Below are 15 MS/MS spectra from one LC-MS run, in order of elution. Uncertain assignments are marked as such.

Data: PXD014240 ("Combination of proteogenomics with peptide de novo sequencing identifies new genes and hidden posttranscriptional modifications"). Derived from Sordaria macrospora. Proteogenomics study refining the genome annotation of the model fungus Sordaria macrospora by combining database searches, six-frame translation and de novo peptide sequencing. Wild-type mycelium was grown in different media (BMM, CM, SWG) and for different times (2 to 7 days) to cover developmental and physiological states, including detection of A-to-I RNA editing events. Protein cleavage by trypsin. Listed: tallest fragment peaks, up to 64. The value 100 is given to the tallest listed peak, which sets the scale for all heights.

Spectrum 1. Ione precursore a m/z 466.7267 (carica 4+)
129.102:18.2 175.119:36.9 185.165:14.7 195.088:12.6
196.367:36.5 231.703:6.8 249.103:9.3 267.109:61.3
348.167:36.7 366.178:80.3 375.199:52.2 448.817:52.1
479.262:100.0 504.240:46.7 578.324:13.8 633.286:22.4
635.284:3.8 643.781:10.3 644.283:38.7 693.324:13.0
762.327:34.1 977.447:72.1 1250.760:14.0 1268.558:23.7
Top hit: HEVIVN(deam)GHSKEEEAER - probable, 90%
Marked peaks:
- y1, 175.119
- y3, 375.199
- y4, 504.240
- y5, 633.286
- y6, 762.327
- y8, 977.447
- y11 2+, 643.781
- y12 2+, 693.324
- b2, 267.109
- b3, 366.178
- b4, 479.262
- b5, 578.324
- y11-H2O, 1268.558
- b3-H2O, 348.167
- internal GH, 195.088

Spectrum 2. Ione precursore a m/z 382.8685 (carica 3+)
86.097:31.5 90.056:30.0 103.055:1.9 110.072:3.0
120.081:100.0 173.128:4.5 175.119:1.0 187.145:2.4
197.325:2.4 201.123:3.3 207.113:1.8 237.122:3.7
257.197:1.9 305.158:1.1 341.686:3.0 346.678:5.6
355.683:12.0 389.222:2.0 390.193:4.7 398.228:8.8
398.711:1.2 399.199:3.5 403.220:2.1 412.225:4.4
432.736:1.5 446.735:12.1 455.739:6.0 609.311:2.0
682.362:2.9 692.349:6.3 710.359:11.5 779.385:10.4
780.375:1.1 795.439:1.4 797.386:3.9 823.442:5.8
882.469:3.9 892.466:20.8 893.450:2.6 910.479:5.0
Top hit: ISHRDTLSFA - secure, 99%
Marked peaks:
- y1, 90.056
- y2, 237.122
- b2, 201.123
- b5, 609.311
- b5 2+, 305.158
- b6, 710.359
- b6 2+, 355.683
- b7, 823.442
- b7 2+, 412.225
- b8, 910.479
- b8 2+, 455.739
- b6-H2O, 692.349
- b6-H2O 2+, 346.678
- b7-H2O 2+, 403.220
- b8-H2O, 892.466
- b8-NH3, 893.450
- b8-H2O 2+, 446.735
- a2, 173.128
- a6, 682.362
- imm L/I, 86.097
- imm H, 110.072
- imm F, 120.081

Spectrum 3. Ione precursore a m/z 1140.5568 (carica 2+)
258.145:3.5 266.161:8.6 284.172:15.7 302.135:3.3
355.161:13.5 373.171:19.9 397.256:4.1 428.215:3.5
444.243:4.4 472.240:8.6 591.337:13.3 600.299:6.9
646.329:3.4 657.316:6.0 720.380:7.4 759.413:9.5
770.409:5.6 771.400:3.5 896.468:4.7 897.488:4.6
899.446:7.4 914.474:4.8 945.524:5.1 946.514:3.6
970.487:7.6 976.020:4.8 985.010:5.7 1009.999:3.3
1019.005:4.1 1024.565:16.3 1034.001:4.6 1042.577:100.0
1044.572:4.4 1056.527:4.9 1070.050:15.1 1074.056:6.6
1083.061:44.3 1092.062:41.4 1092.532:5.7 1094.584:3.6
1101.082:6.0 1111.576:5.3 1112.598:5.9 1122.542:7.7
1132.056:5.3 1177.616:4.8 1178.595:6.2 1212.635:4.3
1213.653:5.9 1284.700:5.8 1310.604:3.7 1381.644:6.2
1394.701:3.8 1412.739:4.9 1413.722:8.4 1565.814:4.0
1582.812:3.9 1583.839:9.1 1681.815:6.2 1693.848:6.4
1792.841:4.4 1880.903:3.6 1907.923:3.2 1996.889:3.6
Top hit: VDSAVQGLEATS(ph)PPKEGHIHK - probable, 95%
Marked peaks:
- y2, 284.172
- y3, 397.256
- y5, 591.337
- y6, 720.380
- y8, 945.524
- y9, 1042.577
- y17, 1907.923
- b3, 302.135
- b4, 373.171
- b5, 472.240
- b6, 600.299
- b7, 657.316
- b8, 770.409
- b9, 899.446
- b10, 970.487
- y2-H2O, 266.161
- y9-H2O, 1024.565
- y11-H3PO4, 1212.635
- y13-H3PO4, 1412.739
- b4-H2O, 355.161
- a5, 444.243
- internal KE, 258.145
- internal QGLE, 428.215
- internal PPKEGH, 646.329

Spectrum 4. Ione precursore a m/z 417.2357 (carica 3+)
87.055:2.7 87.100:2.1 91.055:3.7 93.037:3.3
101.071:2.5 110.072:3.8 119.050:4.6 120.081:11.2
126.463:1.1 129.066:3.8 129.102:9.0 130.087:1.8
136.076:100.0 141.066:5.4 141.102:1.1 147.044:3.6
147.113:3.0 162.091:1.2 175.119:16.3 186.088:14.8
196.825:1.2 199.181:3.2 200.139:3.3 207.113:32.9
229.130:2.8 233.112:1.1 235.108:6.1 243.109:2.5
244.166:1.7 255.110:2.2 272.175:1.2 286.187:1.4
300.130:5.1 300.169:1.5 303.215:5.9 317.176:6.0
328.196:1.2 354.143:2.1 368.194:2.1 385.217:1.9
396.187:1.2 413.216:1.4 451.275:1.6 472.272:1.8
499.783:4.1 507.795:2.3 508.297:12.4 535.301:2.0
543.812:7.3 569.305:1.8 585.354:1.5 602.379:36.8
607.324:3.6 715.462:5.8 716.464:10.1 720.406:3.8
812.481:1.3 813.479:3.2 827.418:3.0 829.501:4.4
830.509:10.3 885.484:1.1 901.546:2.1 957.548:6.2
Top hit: YAGGANIWLKR selected as M+1 - secure, 99%
Marked peaks:
- y1, 175.119
- y2, 303.215
- y4, 602.379
- y5, 715.462
- y6, 829.501
- y9 2+, 507.795
- b2, 235.108
- y2-NH3, 286.187
- y3-NH3 2+, 200.139
- y4-NH3, 585.354
- y6-NH3, 812.481
- a2, 207.113
- internal AG-CO, 101.071
- internal AG, 129.066
- internal AN, 186.088
- internal GAN, 243.109
- internal IW-CO, 272.175
- internal GGAN, 300.130
- internal IW, 300.169
- imm N, 87.055
- imm Y, 136.076
- y9 2+ iso1, 508.297
- y5 iso1, 716.464
- y6-NH3 iso1, 813.479
- y6 iso1, 830.509

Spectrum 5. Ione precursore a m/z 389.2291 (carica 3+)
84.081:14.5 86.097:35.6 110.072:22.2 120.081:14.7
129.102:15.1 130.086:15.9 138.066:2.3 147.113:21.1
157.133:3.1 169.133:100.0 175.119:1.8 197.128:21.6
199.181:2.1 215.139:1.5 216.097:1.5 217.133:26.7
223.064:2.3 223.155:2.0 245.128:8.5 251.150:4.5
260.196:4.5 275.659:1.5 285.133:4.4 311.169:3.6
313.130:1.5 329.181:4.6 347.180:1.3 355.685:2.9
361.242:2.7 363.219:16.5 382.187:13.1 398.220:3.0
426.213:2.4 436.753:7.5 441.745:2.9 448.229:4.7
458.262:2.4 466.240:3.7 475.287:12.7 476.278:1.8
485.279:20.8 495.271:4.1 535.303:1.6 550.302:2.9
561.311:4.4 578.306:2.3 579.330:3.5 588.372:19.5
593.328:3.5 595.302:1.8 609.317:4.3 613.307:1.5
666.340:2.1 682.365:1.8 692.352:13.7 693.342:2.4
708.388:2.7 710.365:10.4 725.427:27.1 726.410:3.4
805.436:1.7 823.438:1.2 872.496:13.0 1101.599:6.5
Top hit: PVPFHINTIK - secure, 99%
Marked peaks:
- y1, 147.113
- y2, 260.196
- y3, 361.242
- y4, 475.287
- y5, 588.372
- y6, 725.427
- y6 2+, 363.219
- y7, 872.496
- y7 2+, 436.753
- y8 2+, 485.279
- b2, 197.128
- b5, 578.306
- b7, 805.436
- y1-H2O, 129.102
- y1-NH3, 130.086
- y4-NH3, 458.262
- y8-H2O 2+, 476.278
- a2, 169.133
- internal TI, 215.139
- internal NT, 216.097
- internal PF-CO, 217.133
- internal HI-CO, 223.155
- internal PF, 245.128
- internal HI, 251.150
- internal FH, 285.133
- internal INT-H2O, 311.169
- internal INT, 329.181
- internal PFH, 382.187
- internal FHI, 398.220
- internal HINT, 466.240
- internal PFHI, 495.271
- internal PFHIN, 609.317
- internal PFHINT, 710.365
- imm K-NH3, 84.081
- imm L/I, 86.097
- imm H, 110.072
- imm F, 120.081

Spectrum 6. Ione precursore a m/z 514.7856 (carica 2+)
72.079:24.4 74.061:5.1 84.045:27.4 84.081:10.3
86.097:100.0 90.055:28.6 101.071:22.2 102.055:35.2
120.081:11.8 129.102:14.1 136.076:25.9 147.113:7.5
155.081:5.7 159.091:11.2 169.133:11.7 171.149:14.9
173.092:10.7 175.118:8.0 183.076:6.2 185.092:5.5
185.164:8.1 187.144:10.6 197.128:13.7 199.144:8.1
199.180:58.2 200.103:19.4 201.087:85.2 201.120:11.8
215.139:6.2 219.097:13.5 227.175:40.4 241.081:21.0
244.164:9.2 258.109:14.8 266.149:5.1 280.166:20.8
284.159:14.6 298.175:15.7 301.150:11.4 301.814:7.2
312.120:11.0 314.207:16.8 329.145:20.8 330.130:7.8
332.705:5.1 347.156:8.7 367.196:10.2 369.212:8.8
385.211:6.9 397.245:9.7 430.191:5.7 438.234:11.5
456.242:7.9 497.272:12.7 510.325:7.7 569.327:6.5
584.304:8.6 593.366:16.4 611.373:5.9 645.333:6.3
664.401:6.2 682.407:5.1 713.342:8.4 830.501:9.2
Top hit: ILSPVTAQEA - secure, 99%
Marked peaks:
- y1, 90.055
- y2, 219.097
- y3, 347.156
- b2, 227.175
- b3, 314.207
- b5, 510.325
- b6, 611.373
- b7, 682.407
- y2-H2O, 201.087
- y3-H2O, 329.145
- y3-NH3, 330.130
- b6-H2O, 593.366
- b7-H2O, 664.401
- a2, 199.180
- internal TA-H2O, 155.081
- internal PV-CO, 169.133
- internal TA, 173.092
- internal SP, 185.092
- internal PV, 197.128
- internal AQ, 200.103
- internal QE, 258.109
- internal SPV-H2O, 266.149
- internal LSP-H2O, 280.166
- internal SPV, 284.159
- internal LSP, 298.175
- internal TAQ, 301.150
- internal PVTA, 369.212
- internal LSPV, 397.245
- internal TAQE, 430.191
- internal PVTAQ, 497.272
- imm V, 72.079
- imm T, 74.061
- imm E-H2O, 84.045
- imm L/I, 86.097
- imm Q, 101.071
- imm E, 102.055

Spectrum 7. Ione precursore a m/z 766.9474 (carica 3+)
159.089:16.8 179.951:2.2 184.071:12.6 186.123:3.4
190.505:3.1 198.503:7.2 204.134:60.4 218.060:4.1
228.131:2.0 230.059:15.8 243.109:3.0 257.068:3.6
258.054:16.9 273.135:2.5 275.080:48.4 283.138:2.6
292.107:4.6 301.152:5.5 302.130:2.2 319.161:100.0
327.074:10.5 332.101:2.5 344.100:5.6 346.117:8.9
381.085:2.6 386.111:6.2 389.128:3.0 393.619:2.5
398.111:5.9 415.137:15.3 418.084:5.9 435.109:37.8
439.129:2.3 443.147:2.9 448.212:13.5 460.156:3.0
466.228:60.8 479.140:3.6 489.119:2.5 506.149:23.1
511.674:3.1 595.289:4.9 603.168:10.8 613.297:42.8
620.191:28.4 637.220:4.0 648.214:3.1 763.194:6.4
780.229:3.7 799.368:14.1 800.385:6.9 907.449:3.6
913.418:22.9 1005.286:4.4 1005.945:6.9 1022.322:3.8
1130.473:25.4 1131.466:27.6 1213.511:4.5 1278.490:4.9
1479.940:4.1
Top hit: C(cam)NC(cam)ANC(cam)NQM(ox)GC(cam)NWFFN(deam)GK - secure, 99%
Marked peaks:
- y2, 204.134
- y3, 319.161
- y4, 466.228
- y5, 613.297
- y7, 913.418
- y9, 1130.473
- b2, 275.080
- b3, 435.109
- b4, 506.149
- b5, 620.191
- b8, 1022.322
- y2-H2O, 186.123
- y3-H2O, 301.152
- y10-CH4SO, 1213.511
- b2-H2O, 257.068
- b2-NH3, 258.054
- b3-NH3, 418.084
- b4-NH3, 489.119
- b5-NH3, 603.168
- b6-NH3, 763.194
- b8-NH3, 1005.286
- internal GC(cam), 218.060
- internal NQ, 243.109
- internal GC(cam)N, 332.101
- internal NC(cam)A, 346.117
- internal M(ox)GC(cam)N, 479.140
- imm W, 159.089

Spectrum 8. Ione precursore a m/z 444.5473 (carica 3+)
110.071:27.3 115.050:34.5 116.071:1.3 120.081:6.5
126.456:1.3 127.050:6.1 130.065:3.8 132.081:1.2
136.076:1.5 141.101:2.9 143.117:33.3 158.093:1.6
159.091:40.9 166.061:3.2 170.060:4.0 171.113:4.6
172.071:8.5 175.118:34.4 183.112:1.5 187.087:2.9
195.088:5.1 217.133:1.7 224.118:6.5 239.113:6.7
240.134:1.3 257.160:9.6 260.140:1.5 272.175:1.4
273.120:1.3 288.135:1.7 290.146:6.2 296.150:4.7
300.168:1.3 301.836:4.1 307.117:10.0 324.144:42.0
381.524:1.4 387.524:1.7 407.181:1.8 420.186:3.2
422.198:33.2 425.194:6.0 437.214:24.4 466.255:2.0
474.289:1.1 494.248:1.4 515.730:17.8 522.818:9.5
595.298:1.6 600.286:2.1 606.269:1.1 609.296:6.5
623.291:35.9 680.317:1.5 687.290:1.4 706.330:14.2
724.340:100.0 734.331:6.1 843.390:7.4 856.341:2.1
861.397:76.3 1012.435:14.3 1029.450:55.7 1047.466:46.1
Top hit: GGGLWHTWFDR - secure, 99%
Marked peaks:
- y1, 175.118
- y2, 290.146
- y3, 437.214
- y4, 623.291
- y5, 724.340
- y6, 861.397
- y7, 1047.466
- y8 3+, 387.524
- y9 2+, 609.296
- b2, 115.050
- b3, 172.071
- y1-NH3, 158.093
- y2-NH3, 273.120
- y3-NH3, 420.186
- y4-NH3, 606.269
- y5-H2O, 706.330
- y6-H2O, 843.390
- y6-H2O 2+, 422.198
- y7-NH3 2+, 515.730
- y9-H2O 2+, 600.286
- internal GL-CO, 143.117
- internal GL, 171.113
- internal HT, 239.113
- internal TW-CO, 260.140
- internal LW-CO, 272.175
- internal TW, 288.135
- internal WH-CO, 296.150
- internal LW, 300.168
- internal WH, 324.144
- internal WHT-H2O, 407.181
- internal WHT, 425.194
- internal GLWH, 494.248
- imm H, 110.071
- imm F, 120.081
- imm W, 159.091

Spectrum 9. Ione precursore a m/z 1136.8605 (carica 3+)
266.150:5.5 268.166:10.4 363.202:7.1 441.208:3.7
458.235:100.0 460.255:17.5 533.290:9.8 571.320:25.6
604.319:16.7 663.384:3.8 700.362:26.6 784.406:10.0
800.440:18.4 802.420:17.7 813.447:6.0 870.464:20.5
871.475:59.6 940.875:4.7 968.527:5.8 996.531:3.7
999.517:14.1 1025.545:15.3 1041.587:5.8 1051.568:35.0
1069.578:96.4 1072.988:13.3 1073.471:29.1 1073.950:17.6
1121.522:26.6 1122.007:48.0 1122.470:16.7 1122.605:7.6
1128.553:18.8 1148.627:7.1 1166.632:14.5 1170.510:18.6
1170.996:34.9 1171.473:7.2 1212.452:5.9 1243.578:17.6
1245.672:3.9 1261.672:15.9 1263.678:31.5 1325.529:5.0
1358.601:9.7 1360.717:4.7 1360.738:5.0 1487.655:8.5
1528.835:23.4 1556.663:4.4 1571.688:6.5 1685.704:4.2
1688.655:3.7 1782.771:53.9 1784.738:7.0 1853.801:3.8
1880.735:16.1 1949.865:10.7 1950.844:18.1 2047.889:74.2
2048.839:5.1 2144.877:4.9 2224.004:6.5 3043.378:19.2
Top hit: APVPVAQHAPTPPPPAPES(ph)EDDEEGIEIPEGR - secure, 99%
Marked peaks:
- y4, 458.235
- y5, 571.320
- y6, 700.362
- y7, 813.447
- y8, 870.464
- y9, 999.517
- y10, 1128.553
- y11, 1243.578
- y12, 1358.601
- y13, 1487.655
- y16, 1880.735
- y16 2+, 940.875
- y18, 2048.839
- y21 2+, 1170.510
- b3, 268.166
- b7, 663.384
- b8, 800.440
- b9, 871.475
- b10, 968.527
- b11, 1069.578
- b12, 1166.632
- b13, 1263.678
- b14, 1360.738
- b16, 1528.835
- y4-NH3, 441.208
- y14-H3PO4, 1556.663
- y15-H3PO4, 1685.704
- y16-H3PO4, 1782.771
- y17-H3PO4, 1853.801
- y18-H3PO4, 1950.844
- y19-H3PO4, 2047.889
- y20-H3PO4 2+, 1072.988
- y21-H3PO4 2+, 1121.522
- b11-H2O, 1051.568
- b12-H2O, 1148.627
- b13-H2O, 1245.672
- a11, 1041.587
- internal PPA, 266.150
- internal PPPA, 363.202
- internal PPPPA, 460.255
- internal PVAQHA, 604.319

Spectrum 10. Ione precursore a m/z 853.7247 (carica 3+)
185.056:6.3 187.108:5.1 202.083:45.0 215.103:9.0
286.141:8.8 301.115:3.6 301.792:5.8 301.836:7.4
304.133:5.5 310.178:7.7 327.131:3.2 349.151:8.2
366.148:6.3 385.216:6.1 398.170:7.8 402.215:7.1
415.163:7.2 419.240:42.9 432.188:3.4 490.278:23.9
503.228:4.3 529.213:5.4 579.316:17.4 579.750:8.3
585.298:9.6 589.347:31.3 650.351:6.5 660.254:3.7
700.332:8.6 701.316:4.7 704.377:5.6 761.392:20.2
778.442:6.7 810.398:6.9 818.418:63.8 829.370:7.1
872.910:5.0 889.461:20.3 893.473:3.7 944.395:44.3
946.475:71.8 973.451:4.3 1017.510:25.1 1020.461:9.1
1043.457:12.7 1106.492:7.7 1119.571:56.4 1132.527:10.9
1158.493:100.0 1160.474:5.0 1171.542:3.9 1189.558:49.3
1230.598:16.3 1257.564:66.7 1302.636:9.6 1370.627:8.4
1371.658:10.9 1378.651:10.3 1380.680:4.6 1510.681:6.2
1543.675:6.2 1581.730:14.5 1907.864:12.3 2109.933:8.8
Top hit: SNFTAMYYAMMQ(deam)PEDKAPTAYK - favoured, 80%; alternatively SNFTAMYYAMMQPEDKAPTAYK selected as M+1 - outside chance, 10%
The 1 Da shift has two readings: isotope or deamidation.
Marked peaks, taking the likeliest candidate:
- y2, 310.178
- y5, 579.316
- y6, 650.351
- y7, 778.442
- y8, 893.473
- y10, 1119.571
- y13, 1510.681
- y14, 1581.730
- y15 2+, 872.910
- y16, 1907.864
- y18, 2109.933
- b2, 202.083
- b3, 349.151
- y11-H2O, 1230.598
- b2-NH3, 185.056
- b4-H2O, 432.188
- b5-H2O, 503.228
- internal TAM, 304.133
- internal AMY, 366.148
- internal YYA, 398.170
- internal AMYY, 529.213

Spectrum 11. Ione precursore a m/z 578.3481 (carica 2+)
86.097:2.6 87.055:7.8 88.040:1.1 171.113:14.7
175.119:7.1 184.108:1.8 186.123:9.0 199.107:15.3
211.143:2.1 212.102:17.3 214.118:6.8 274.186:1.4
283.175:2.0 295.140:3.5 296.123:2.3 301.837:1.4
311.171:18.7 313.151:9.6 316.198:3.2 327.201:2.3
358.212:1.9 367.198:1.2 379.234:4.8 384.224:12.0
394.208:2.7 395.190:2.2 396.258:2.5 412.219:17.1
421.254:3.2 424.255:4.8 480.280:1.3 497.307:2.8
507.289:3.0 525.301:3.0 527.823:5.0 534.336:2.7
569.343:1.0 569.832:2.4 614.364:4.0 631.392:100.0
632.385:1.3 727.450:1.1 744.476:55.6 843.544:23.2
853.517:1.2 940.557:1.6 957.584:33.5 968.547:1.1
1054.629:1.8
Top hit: TPNVLPLFVR - secure, 99%
Marked peaks:
- y1, 175.119
- y2, 274.186
- y3, 421.254
- y4, 534.336
- y5, 631.392
- y5 2+, 316.198
- y6, 744.476
- y7, 843.544
- y8, 957.584
- y9, 1054.629
- y9 2+, 527.823
- b2, 199.107
- b3, 313.151
- b4, 412.219
- b5, 525.301
- y5-NH3, 614.364
- y6-NH3, 727.450
- y8-NH3, 940.557
- b3-H2O, 295.140
- b3-NH3, 296.123
- b4-H2O, 394.208
- b4-NH3, 395.190
- b5-H2O, 507.289
- a2, 171.113
- a4, 384.224
- a5, 497.307
- p-H2O 2+, 569.343
- p-NH3 2+, 569.832
- internal PN-CO, 184.108
- internal NV-CO, 186.123
- internal LP, 211.143
- internal PN, 212.102
- internal NV, 214.118
- internal PNV, 311.171
- internal NVL, 327.201
- internal PLF, 358.212
- internal PNVL, 424.255
- imm L/I, 86.097
- imm N, 87.055

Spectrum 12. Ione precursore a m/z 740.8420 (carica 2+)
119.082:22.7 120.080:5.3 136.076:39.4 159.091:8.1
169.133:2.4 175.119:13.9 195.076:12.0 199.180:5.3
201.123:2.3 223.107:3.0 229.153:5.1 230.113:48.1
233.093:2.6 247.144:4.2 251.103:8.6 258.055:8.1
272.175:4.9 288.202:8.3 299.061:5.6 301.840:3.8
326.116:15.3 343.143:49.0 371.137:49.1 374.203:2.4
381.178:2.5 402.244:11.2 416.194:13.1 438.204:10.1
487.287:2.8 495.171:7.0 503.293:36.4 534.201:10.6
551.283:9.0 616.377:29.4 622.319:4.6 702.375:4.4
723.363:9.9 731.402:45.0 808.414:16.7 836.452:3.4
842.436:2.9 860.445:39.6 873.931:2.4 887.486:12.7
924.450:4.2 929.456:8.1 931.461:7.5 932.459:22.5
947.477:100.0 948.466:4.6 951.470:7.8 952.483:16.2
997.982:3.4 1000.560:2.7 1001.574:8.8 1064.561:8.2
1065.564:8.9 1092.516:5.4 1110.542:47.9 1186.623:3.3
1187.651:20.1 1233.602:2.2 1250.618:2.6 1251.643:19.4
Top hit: C(cam)N(-nh3)IYSEDITNLR - favoured, 75%; alternatively something else - outside chance, 25%
Marked peaks:
- y1, 175.119
- y2, 288.202
- y3, 402.244
- y4, 503.293
- y5, 616.377
- y6, 731.402
- y7, 860.445
- y8, 947.477
- y9, 1110.542
- b2, 258.055
- b3, 371.137
- b4, 534.201
- y7-H2O, 842.436
- a3, 343.143
- internal YS-CO, 223.107
- internal YS-H2O, 233.093
- internal YS, 251.103
- internal YSED, 495.171
- imm Y, 136.076

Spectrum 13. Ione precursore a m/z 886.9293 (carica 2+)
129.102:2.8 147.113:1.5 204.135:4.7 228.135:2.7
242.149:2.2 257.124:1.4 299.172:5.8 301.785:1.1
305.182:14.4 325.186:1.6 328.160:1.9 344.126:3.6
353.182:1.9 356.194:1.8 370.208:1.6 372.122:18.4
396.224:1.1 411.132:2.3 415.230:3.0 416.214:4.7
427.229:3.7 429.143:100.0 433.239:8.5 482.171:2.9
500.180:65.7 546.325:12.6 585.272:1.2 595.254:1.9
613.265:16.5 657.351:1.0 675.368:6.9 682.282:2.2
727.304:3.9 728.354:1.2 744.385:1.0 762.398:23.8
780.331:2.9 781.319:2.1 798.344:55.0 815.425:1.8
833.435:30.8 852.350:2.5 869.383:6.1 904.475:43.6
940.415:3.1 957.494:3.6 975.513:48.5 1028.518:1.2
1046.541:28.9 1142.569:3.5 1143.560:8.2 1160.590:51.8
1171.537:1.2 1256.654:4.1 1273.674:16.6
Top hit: C(pyrocam)DLGALNAAAASELQTGK - favoured, 70%; alternatively something else - outside chance, 30%
Marked peaks:
- y1, 147.113
- y2, 204.135
- y3, 305.182
- y4, 433.239
- y5, 546.325
- y6, 675.368
- y7, 762.398
- y8, 833.435
- y9, 904.475
- y10, 975.513
- y11, 1046.541
- y12, 1160.590
- y13, 1273.674
- y17 2+, 815.425
- b3, 372.122
- b4, 429.143
- b5, 500.180
- b6, 613.265
- b7, 727.304
- b8, 798.344
- b9, 869.383
- b10, 940.415
- y1-H2O, 129.102
- y4-H2O, 415.230
- y4-NH3, 416.214
- y6-H2O, 657.351
- y7-H2O, 744.385
- y10-H2O, 957.494
- y12-H2O, 1142.569
- y12-NH3, 1143.560
- y13-NH3, 1256.654
- b4-H2O, 411.132
- b5-H2O, 482.171
- b6-H2O, 595.254
- b8-H2O, 780.331
- b8-NH3, 781.319
- b9-NH3, 852.350
- a3, 344.126
- a6, 585.272
- internal LN, 228.135
- internal LQ, 242.149
- internal NAA, 257.124
- internal ALN, 299.172
- internal NAAA, 328.160
- internal GALN, 356.194
- internal ALNA, 370.208

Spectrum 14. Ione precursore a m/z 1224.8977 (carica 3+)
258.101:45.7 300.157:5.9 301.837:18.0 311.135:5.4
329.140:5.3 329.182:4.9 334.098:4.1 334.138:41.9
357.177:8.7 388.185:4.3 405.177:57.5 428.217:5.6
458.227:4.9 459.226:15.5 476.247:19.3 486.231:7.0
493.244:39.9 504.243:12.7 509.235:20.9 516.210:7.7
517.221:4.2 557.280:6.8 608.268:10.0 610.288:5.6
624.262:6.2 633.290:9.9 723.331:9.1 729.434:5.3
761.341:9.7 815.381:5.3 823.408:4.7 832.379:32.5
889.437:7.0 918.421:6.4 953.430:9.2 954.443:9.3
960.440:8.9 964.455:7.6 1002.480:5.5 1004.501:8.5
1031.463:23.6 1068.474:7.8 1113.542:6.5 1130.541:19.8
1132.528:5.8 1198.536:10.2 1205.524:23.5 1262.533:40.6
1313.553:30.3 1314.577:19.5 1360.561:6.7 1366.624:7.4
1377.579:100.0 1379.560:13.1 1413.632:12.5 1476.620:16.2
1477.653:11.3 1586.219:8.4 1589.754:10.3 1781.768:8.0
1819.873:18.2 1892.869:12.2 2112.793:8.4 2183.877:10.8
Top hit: FGEAVEQAQAVVFLASDEASFVN(deam)GHDMVVDGGM(ox)TK - probable, 95%
Marked peaks:
- y5, 509.235
- y6, 624.262
- y7, 723.331
- y9, 953.430
- y10, 1068.474
- y11, 1205.524
- y12, 1262.533
- y13, 1377.579
- y14, 1476.620
- y17, 1781.768
- y21, 2183.877
- b3, 334.138
- b4, 405.177
- b5, 504.243
- b6, 633.290
- b7, 761.341
- b8, 832.379
- b9, 960.440
- b10, 1031.463
- b11, 1130.541
- y9-CH4SO, 889.437
- y13-NH3, 1360.561
- b5-H2O, 486.231
- a5, 476.247
- internal VEQ, 357.177

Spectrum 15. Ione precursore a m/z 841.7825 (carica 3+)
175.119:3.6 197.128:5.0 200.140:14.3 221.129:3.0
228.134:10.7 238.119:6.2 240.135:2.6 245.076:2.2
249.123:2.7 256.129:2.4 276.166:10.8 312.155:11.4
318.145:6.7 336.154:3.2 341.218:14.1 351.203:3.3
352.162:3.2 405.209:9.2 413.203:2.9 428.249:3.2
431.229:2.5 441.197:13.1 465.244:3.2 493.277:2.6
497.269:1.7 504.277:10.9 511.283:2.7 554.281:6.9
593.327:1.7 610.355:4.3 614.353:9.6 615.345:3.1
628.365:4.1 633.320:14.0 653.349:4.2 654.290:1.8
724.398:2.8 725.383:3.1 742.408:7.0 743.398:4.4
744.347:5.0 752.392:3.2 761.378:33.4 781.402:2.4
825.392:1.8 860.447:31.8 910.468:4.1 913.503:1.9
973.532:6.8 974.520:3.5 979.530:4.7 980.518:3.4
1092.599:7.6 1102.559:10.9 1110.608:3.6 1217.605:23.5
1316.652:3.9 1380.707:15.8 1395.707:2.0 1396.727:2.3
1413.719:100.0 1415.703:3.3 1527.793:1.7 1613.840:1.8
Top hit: NLLSTVNPASIPVDELVQEVETR - favoured, 75%; alternatively something else - outside chance, 25%
Marked peaks:
- y1, 175.119
- y2, 276.166
- y3, 405.209
- y4, 504.277
- y5, 633.320
- y6, 761.378
- y7, 860.447
- y8, 973.532
- y10, 1217.605
- y12, 1413.719
- y14, 1613.840
- b2, 228.134
- b3, 341.218
- b4, 428.249
- b6, 628.365
- b7, 742.408
- b11, 1110.608
- y6-NH3, 744.347
- y12-H2O, 1395.707
- b5-H2O, 511.283
- b6-H2O, 610.355
- b7-H2O, 724.398
- b7-NH3, 725.383
- b11-H2O, 1092.599
- a2, 200.140
- internal PV, 197.128
- internal PAS-H2O, 238.119
- internal DE, 245.076
- internal PAS, 256.129
- internal PVD, 312.155
- internal PVDE, 441.197
- internal PVDEL, 554.281
- internal PVDELV, 653.349